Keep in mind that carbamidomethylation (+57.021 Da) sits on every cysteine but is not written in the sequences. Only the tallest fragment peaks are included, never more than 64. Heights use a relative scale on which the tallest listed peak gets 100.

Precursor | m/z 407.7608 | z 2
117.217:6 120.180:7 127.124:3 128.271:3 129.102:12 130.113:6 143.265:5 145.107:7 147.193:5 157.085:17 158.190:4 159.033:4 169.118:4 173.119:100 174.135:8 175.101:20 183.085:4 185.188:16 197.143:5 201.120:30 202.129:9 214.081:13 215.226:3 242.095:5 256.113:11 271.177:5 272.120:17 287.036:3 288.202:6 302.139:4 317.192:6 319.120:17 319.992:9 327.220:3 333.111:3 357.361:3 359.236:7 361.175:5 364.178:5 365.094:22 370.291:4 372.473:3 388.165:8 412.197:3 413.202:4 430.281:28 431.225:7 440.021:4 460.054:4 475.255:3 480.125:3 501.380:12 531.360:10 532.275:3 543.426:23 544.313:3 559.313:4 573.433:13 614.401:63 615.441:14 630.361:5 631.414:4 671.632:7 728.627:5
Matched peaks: b2 = 201.120, y2-17 = 271.177, y2 = 288.202, y3 = 359.236, y4 = 430.281, y6 = 614.401
Call: SLALAAIR
Est. probability: 0.99
Monoisotopic mass: 813.5072 Da
Error: -0.2 ppm
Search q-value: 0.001
Residues the ladder does not order: S1-L2, A3-L4, I7-R8

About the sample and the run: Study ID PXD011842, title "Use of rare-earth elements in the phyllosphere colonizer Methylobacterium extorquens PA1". Sample: Methylorubrum extorquens PA1. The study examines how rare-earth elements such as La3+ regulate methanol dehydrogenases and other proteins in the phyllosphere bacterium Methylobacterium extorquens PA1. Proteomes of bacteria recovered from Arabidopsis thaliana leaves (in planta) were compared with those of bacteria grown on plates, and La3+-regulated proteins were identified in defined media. Recorded for this sample: strain: PA1; material: bacterial cells. Enzyme used for proteolysis: trypsin. The peptide ions were fragmented by HCD; the mass spectrometer was Orbitrap Fusion.